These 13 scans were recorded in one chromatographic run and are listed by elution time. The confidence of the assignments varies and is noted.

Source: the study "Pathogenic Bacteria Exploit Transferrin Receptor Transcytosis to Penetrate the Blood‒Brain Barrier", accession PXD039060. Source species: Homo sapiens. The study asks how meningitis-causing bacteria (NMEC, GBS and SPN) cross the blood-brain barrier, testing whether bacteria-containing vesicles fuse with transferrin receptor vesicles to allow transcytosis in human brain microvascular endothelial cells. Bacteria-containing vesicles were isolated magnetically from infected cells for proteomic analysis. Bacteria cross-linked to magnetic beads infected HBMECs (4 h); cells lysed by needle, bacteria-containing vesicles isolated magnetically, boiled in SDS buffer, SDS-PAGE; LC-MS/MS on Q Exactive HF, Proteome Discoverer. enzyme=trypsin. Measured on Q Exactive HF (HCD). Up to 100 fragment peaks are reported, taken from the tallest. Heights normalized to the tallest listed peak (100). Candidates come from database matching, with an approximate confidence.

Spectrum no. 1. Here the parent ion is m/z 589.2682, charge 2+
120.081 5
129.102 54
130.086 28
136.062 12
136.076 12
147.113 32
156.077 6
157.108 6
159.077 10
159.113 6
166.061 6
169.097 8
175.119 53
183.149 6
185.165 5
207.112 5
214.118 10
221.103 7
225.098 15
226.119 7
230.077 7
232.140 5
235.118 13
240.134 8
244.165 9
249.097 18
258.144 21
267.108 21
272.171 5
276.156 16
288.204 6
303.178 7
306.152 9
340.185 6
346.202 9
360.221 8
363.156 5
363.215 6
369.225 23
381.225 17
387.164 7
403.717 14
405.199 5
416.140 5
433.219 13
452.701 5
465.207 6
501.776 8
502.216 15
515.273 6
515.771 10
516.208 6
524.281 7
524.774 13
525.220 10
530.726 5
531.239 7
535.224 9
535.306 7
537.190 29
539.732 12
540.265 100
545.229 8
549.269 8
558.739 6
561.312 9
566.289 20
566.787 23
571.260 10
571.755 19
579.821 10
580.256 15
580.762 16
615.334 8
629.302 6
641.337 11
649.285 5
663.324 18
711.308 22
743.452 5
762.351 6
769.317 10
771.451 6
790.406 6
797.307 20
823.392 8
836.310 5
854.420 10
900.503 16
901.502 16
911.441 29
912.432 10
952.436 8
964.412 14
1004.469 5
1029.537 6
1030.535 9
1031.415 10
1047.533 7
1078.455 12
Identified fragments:
129.102: y1-H2O
130.086: y1-NH3
136.076: immonium Y
147.113: y1
214.118: b2
363.215: y3-H2O
381.225: y3
516.208: b9 2+
530.726: y9-H2O 2+
537.190: b5
539.732: y9 2+
580.256: precursor-H2O 2+
580.762: precursor-H2O 2+ 13C
641.337: y5
769.317: a7
797.307: b7
964.412: y8
1031.415: b9
1078.455: y9
What it could be:
#1 VNGEDPYPHK plus a sodium ion in place of a proton (+21.982 Da), site not determined | strong
Observed mass: 1176.522 Da

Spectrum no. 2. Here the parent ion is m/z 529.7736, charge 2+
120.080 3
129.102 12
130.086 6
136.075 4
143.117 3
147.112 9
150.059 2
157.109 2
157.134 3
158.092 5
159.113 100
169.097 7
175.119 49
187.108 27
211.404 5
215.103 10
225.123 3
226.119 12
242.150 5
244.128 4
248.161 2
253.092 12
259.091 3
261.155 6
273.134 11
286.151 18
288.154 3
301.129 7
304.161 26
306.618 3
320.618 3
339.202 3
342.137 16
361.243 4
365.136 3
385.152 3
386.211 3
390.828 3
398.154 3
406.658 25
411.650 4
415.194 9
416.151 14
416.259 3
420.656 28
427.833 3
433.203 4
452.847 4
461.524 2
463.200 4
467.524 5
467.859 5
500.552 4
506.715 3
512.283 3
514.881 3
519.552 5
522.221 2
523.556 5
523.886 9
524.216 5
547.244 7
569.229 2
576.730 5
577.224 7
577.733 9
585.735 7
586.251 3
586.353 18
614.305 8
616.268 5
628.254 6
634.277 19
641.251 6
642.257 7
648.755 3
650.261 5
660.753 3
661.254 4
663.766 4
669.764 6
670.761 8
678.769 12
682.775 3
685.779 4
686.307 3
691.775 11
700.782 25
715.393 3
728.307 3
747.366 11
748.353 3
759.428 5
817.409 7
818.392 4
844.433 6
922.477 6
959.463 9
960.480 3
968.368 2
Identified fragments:
129.102: y1-H2O
130.086: y1-NH3
147.112: y1
187.108: a2
215.103: b2
248.161: y2
361.243: y3
586.353: y5
715.393: y6
844.433: y7
959.463: y8
What it could be:
#1 VDEEPQLTK | strong
Formula: C45H75N11O18
Monoisotopic mass: 1057.5292 Da
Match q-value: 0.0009
Observed mass: 1057.533 Da

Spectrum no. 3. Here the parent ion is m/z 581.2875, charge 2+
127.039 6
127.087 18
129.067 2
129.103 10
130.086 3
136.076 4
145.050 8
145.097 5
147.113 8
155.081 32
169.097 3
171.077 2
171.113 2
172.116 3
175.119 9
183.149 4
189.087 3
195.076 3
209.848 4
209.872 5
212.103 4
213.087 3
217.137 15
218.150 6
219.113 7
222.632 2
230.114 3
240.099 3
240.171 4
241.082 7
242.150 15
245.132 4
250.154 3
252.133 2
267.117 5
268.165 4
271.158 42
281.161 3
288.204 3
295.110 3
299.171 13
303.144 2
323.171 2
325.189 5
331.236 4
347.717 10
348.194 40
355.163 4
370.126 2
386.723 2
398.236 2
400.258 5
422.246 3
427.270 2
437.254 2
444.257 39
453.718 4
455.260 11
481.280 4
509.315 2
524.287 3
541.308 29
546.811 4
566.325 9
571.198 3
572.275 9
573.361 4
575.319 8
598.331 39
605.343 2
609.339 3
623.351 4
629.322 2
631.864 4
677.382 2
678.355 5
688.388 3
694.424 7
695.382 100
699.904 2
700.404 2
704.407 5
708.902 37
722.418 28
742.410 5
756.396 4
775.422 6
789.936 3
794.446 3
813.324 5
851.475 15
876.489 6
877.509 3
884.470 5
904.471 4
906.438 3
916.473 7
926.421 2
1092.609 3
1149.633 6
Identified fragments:
129.103: y1-H2O
130.086: y1-NH3
147.113: y1
218.150: y2
230.114: a2
240.099: b2-H2O
241.082: b2-NH3
331.236: y3
370.126: b3-NH3
571.198: b5-H2O
572.275: precursor-H2O 2+
573.361: y5
688.388: y6
775.422: y7
813.324: b7-H2O
904.471: y8
926.421: b8-H2O
What it could be:
#1 QEESDLELAK | strong
Formula: C48H80N12O21
Monoisotopic mass: 1160.5561 Da
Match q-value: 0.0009
Observed mass: 1160.560 Da

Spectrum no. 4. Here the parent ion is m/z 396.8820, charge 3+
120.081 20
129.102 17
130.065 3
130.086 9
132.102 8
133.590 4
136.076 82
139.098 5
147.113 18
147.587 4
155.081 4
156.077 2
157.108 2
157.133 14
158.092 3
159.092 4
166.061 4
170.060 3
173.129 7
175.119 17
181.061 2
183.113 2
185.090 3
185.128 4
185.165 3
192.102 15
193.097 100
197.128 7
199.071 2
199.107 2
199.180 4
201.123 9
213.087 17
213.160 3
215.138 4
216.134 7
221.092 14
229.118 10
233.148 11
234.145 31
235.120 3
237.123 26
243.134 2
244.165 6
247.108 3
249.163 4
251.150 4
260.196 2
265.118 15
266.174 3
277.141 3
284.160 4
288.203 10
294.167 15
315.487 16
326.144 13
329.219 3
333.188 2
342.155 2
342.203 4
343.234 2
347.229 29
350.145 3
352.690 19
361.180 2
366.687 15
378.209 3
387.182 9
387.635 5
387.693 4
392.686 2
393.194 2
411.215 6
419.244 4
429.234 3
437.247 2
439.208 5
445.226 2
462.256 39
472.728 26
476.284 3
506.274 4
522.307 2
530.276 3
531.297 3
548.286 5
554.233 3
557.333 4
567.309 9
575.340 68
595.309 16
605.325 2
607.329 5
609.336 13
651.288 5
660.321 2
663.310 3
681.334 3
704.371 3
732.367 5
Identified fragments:
120.081: immonium F
132.102: y1
147.587: b2 2+
266.174: a2
277.141: b2-NH3
294.167: b2
342.203: y3-H2O
366.687: b6 2+
472.728: b8 2+
595.309: b5
704.371: a6
732.367: b6
What it could be:
#1 RHPGFHPDLL | weak
Observed mass: 1187.624 Da

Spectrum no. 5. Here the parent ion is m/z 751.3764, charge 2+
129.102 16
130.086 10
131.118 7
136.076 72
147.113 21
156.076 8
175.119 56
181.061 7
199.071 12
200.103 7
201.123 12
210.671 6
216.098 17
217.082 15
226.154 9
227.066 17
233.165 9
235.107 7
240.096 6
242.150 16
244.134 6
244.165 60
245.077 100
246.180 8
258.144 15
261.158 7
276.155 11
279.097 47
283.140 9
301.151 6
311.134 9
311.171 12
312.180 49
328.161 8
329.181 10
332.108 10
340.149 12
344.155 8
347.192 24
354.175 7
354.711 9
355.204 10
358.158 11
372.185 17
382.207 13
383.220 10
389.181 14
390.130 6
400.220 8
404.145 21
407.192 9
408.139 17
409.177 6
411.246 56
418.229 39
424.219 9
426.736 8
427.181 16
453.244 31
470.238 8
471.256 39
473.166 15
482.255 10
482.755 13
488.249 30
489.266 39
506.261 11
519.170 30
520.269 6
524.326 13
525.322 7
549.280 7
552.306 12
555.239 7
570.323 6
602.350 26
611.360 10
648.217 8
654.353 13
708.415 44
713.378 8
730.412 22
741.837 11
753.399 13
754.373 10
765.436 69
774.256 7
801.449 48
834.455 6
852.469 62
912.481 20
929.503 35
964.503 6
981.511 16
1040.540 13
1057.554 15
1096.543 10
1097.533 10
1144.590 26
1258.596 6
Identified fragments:
129.102: y1-H2O
130.086: y1-NH3
147.113: y1
217.082: a2
227.066: b2-H2O
245.077: b2
258.144: y2-H2O
276.155: y2
328.161: int. QQA
329.181: y3-H2O
340.149: b3-H2O
344.155: int. SQQ
347.192: y3
358.158: b3
400.220: y4-H2O
418.229: y4
427.181: b4-H2O
471.256: y5-H2O
489.266: y5
555.239: b5-H2O
602.350: y6
713.378: y7-NH3
730.412: y7
801.449: y8
912.481: y9-NH3
929.503: y9
1040.540: y10-NH3
1057.554: y10
1144.590: y11
What it could be:
#1 EDLSQQAQLAAAEK | strong
Formula: C62H104N18O25
Monoisotopic mass: 1500.7420 Da
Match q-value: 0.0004
Observed mass: 1500.738 Da

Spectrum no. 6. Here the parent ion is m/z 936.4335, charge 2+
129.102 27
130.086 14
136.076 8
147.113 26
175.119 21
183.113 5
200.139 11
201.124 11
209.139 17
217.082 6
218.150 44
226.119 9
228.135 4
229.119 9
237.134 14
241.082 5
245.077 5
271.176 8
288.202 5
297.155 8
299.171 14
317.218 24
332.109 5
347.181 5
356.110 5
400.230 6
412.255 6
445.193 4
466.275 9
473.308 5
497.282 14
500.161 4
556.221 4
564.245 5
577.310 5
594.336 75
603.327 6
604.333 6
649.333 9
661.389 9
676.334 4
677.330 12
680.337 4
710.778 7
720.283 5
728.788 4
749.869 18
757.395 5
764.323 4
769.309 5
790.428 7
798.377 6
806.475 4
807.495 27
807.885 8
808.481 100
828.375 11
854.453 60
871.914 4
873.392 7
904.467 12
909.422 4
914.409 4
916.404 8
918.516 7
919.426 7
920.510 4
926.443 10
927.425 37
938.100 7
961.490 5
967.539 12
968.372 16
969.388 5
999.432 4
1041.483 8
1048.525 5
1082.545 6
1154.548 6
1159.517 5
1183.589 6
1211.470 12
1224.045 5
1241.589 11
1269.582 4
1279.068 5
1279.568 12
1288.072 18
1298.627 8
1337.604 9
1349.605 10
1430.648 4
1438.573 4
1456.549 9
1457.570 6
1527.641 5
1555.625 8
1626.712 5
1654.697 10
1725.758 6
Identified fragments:
129.102: y1-H2O
130.086: y1-NH3
147.113: y1
200.139: y2-H2O
201.124: y2-NH3
218.150: y2
241.082: b2-H2O
317.218: y3
356.110: b3-H2O
473.308: y5
500.161: b5-H2O
661.389: y7
749.869: y16 2+
798.377: y17-H2O 2+
871.914: y18 2+
904.467: y10
927.425: precursor-H2O 2+
968.372: b9
1041.483: y11
1154.548: y12
1211.470: b12
1241.589: y13
1438.573: b15-H2O
1456.549: b15
1527.641: a16
1555.625: b16
1626.712: a17
1654.697: b17
1725.758: b18
What it could be:
#1 EEDGSLSLDGADSTGVVAK, carrying a sodium ion in place of a proton (+21.982 Da) at an undetermined site | strong
Observed mass: 1870.852 Da

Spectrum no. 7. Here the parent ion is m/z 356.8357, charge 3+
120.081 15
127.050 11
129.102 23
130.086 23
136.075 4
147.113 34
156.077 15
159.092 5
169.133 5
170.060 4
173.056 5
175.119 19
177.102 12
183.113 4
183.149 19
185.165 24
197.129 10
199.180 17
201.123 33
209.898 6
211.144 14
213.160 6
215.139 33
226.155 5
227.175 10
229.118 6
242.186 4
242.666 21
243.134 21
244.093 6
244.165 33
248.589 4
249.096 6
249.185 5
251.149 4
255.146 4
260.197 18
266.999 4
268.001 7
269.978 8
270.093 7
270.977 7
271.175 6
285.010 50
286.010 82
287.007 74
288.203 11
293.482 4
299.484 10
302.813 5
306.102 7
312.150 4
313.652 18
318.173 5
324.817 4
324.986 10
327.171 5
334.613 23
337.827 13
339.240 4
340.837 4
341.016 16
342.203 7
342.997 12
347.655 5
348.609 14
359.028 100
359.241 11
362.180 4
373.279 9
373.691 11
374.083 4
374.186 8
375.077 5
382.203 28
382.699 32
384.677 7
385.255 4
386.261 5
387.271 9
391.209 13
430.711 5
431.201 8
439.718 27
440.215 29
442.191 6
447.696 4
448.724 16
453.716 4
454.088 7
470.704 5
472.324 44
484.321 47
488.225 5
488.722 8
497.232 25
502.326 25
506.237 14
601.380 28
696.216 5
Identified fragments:
129.102: y1-H2O
130.086: y1-NH3
147.113: y1
173.056: b2
242.186: y2-H2O
260.197: y2
299.484: y7 3+
337.827: y8 3+
373.279: y3
439.718: y7-H2O 2+
440.215: y7-NH3 2+
448.724: y7 2+
454.088: b4
497.232: y8-H2O 2+
502.326: y4
506.237: y8 2+
696.216: b6
What it could be:
#1 GDDQLELIK and a calcium ion in place of two protons (+37.947 Da), position not fixed by the fragments | strong
Observed mass: 1067.485 Da

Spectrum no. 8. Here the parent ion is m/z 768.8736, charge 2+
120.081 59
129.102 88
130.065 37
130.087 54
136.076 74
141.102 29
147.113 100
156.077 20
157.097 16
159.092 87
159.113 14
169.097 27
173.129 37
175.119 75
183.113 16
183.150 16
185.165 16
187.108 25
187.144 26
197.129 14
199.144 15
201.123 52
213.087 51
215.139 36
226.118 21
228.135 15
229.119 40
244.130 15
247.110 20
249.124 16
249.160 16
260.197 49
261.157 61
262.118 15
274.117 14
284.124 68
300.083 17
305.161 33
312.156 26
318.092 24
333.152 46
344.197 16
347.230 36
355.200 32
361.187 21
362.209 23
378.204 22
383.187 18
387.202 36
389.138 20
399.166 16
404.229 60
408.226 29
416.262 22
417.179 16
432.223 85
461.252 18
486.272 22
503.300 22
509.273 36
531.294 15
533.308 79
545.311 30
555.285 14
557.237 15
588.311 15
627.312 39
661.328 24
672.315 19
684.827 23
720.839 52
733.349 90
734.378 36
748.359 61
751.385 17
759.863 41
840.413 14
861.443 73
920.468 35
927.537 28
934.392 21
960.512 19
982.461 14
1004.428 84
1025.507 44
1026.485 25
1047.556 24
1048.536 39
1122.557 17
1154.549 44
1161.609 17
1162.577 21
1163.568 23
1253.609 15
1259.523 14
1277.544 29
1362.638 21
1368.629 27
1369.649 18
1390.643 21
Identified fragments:
129.102: y1-H2O
130.087: y1-NH3
141.102: a2
147.113: y1
159.092: immonium W
169.097: b2
260.197: y2
284.124: b3
312.156: int. PDV
347.230: y3
355.200: a4
383.187: b4
387.202: int. WSL
533.308: y4
627.312: y11 2+
684.827: y12 2+
733.349: y13 2+
759.863: precursor-H2O 2+
840.413: y7
1004.428: b10
1025.507: y9
1154.549: y10
1253.609: y11
1259.523: b12-H2O
1277.544: b12
1362.638: a13
1368.629: y12
1390.643: b13
What it could be:
#1 APDVEGQGLDWSLK with a sodium ion in place of a proton (+21.982 Da) (unlocalised) | strong
Observed mass: 1535.733 Da

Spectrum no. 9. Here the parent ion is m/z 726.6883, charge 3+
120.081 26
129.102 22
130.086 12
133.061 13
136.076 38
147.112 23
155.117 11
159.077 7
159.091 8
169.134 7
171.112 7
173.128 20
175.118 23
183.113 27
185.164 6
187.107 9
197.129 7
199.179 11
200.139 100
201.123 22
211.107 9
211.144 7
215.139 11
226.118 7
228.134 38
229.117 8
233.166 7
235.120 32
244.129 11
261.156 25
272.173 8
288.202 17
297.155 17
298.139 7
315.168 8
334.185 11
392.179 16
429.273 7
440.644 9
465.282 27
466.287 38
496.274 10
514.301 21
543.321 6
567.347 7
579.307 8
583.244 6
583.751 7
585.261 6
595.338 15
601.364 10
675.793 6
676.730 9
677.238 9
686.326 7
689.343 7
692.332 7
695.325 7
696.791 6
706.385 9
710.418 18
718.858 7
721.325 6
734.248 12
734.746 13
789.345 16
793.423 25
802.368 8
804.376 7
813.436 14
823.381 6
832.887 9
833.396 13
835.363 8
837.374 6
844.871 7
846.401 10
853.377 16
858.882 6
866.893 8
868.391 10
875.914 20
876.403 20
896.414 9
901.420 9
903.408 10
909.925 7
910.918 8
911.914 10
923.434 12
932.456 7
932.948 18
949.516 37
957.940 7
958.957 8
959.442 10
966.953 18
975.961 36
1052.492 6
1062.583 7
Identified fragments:
120.081: immonium F
129.102: y1-H2O
130.086: y1-NH3
147.112: y1
200.139: a2
211.107: b2-NH3
228.134: b2
244.129: y2-NH3
261.156: y2
297.155: b3-H2O
298.139: b3-NH3
315.168: b3
583.244: b11 2+
583.751: b11 2+ 13C
601.364: y5
692.332: b7-NH3
789.345: b15 2+
813.436: y7
823.381: y15-H2O 2+
844.871: b16-NH3 2+
853.377: b16 2+
866.893: y16-H2O 2+
875.914: y16 2+
901.420: b17-NH3 2+
909.925: b17 2+
923.434: y17-H2O 2+
932.456: y17 2+
959.442: b18 2+
966.953: y18-H2O 2+
975.961: y18 2+
What it could be:
#1 NLSLSGHVGFDSLPDQLVNK plus a calcium ion in place of two protons (+37.947 Da), site not determined | strong
Observed mass: 2177.043 Da

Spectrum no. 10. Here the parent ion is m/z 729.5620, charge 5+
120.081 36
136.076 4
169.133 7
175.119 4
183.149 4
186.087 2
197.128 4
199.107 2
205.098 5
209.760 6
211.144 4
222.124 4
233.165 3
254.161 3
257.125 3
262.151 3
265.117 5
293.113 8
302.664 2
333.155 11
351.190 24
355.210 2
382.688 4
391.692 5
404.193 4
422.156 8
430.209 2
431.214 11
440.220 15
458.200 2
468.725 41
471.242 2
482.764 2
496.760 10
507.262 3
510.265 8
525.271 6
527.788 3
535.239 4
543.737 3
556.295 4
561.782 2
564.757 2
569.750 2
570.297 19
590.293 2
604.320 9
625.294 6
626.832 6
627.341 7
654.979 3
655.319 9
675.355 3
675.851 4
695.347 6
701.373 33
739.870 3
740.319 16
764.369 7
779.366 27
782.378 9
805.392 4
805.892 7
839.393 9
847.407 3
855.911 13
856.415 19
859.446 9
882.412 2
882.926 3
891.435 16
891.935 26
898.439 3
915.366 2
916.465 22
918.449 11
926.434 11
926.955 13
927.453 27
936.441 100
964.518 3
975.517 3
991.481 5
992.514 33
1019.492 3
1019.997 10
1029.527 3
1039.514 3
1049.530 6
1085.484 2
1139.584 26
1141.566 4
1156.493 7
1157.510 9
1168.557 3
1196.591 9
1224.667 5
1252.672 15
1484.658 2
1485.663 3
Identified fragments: no assignments
What it could be: unassigned
Observed mass: 3642.774 Da

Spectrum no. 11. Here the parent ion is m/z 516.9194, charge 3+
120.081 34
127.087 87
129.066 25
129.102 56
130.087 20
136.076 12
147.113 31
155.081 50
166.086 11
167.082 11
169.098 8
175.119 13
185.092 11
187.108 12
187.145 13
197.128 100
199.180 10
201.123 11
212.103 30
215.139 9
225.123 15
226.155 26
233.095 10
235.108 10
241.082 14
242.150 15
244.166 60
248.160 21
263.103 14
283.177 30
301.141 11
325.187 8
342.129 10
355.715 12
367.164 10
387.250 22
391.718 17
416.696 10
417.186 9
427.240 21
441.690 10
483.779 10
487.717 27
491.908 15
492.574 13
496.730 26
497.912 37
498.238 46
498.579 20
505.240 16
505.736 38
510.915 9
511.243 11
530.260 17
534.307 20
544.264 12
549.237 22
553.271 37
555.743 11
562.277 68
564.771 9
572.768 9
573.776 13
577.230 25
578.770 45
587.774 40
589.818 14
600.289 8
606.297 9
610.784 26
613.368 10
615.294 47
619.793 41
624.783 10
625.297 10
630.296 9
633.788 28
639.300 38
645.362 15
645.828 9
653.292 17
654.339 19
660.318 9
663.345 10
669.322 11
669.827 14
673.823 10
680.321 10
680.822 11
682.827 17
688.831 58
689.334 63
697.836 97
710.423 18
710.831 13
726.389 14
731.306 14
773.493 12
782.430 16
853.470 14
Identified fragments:
127.087: a2
129.102: y1-H2O
130.087: y1-NH3
147.113: y1
155.081: b2
212.103: b3
226.155: y2-H2O
244.166: y2
497.912: y14 3+
510.915: precursor-H2O 3+
511.243: precursor-NH3 3+
549.237: a6
577.230: b6
610.784: y11-H2O 2+
619.793: y11 2+
660.318: y12-H2O 2+
669.322: y12 2+
669.827: y12 2+ 13C
688.831: y13-H2O 2+
689.334: y13-H2O 2+ 13C
697.836: y13 2+
What it could be:
#1 GPGVDLPSVNLSMPK, carrying a calcium ion in place of two protons (+37.947 Da) at an undetermined site | weak
Observed mass: 1547.736 Da

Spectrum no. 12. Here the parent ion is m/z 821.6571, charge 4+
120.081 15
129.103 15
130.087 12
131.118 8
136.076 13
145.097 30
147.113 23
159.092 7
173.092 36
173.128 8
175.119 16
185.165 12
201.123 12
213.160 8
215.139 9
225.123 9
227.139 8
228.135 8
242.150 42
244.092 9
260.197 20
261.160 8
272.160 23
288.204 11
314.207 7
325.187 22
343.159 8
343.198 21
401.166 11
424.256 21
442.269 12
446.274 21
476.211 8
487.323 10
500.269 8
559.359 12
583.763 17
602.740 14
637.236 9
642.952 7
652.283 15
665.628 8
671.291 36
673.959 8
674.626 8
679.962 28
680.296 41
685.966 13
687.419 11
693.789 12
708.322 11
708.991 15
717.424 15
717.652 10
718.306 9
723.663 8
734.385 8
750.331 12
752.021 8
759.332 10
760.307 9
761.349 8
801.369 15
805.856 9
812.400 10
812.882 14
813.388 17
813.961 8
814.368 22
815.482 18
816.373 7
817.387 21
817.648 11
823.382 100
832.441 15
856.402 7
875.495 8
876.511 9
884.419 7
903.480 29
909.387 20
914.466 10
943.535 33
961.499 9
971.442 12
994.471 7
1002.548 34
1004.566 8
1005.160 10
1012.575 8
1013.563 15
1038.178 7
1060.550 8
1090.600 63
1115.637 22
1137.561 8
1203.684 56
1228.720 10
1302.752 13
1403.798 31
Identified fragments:
129.103: y1-H2O
130.087: y1-NH3
136.076: immonium Y
145.097: a2
147.113: y1
173.092: b2
260.197: y2
272.160: b3
487.323: y4
500.269: b5
583.763: b10 2+
652.283: b17 3+
685.966: b18 3+
717.424: y6
723.663: b19 3+
760.307: b13 2+
761.349: b20 3+
817.387: precursor-NH3 4+
832.441: y7
856.402: b23 3+
903.480: y8
909.387: b16 2+
994.471: y18-NH3 2+
1002.548: y9
1115.637: y10
1228.720: y11
What it could be:
#1 TAVIDHHNYDISDLGQHTLIVADTENLLK plus a calcium ion in place of two protons (+37.947 Da), site not determined | strong
Observed mass: 3282.599 Da

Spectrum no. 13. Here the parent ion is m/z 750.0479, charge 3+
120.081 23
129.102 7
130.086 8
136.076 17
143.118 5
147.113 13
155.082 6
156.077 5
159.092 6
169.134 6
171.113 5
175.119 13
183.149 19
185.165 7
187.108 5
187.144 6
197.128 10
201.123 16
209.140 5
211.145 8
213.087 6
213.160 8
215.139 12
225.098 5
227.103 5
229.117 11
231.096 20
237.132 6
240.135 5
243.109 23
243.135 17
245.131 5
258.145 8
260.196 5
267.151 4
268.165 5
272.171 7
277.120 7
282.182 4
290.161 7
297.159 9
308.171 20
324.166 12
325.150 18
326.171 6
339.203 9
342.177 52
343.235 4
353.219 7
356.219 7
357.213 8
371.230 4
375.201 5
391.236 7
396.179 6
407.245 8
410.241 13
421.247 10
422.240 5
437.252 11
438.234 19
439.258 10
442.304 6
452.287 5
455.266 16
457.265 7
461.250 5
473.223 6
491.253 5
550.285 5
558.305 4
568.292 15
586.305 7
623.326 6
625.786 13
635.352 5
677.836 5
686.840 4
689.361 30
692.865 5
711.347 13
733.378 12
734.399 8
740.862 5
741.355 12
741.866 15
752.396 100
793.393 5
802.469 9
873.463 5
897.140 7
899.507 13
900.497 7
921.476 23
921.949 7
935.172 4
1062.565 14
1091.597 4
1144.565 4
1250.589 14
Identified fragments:
120.081: immonium F
129.102: y1-H2O
130.086: y1-NH3
136.076: immonium Y
143.118: a2
147.113: y1
171.113: b2
290.161: b3-H2O
308.171: b3
391.236: y3
407.245: b4
568.292: y10 2+
625.786: b11 2+
635.352: b6
689.361: y6
899.507: y8
1250.589: b11
What it could be:
#1 GLHVVEVTYDDVPIPNSPFK with a sodium ion in place of a proton (+21.982 Da) (unlocalised) | strong
Observed mass: 2247.122 Da